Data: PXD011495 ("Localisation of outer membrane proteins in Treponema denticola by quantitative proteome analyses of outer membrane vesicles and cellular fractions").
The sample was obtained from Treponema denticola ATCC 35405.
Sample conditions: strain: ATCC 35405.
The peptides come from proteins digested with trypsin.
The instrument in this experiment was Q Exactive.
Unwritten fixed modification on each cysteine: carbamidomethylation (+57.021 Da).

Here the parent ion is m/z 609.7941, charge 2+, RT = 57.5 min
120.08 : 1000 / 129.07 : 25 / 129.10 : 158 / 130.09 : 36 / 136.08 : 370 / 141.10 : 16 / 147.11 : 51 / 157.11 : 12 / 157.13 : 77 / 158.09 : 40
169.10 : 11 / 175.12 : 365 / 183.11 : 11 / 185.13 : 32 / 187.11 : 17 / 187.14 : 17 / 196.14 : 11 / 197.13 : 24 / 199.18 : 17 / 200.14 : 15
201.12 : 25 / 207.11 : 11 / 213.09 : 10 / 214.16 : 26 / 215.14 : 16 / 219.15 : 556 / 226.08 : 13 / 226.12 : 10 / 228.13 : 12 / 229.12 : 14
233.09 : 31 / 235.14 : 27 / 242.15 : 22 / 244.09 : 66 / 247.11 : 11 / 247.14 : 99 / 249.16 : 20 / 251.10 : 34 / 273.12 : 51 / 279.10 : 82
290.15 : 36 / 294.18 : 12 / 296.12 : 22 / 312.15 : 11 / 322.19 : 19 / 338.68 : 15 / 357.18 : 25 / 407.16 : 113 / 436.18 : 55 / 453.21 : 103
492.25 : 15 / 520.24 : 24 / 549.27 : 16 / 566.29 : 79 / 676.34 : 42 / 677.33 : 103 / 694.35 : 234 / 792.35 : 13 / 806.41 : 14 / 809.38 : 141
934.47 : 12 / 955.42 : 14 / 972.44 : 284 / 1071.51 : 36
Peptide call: FVYDQIYDR
How sure: 0.99
PTMs: none
Calculated monoisotopic mass: 1217.5717 Da
Precursor error: +1.6 ppm
Cleavages seen: 8 of 8
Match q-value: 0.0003
Protein: Oligopeptide/dipeptide ABC transporter, peptide-binding protein (TDE_1273, Q73N82)
Residues: 63-71
Observed mass: 1217.574 Da
Marked peaks: 120.08 immonium F, 136.08 immonium Y, 157.11 y1-H2O, 158.09 y1-NH3, 175.12 y1, 214.16 int QI-CO, 219.15 a2, 242.15 int QI, 244.09 int DQ, 247.14 b2, 251.10 int YD-CO, 273.12 y2-NH3, 279.10 int YD, 290.15 y2, 338.68 y5-H2O^2, 357.18 int DQI, 407.16 int YDQ, 436.18 y3-NH3, 453.21 y3, 520.24 int YDQI, 549.27 y4-NH3, 566.29 y4, 676.34 y5-H2O, 677.33 y5-NH3, 694.35 y5, 792.35 y6-NH3, 809.38 y6, 955.42 y7-NH3, 972.44 y7, 1071.51 y8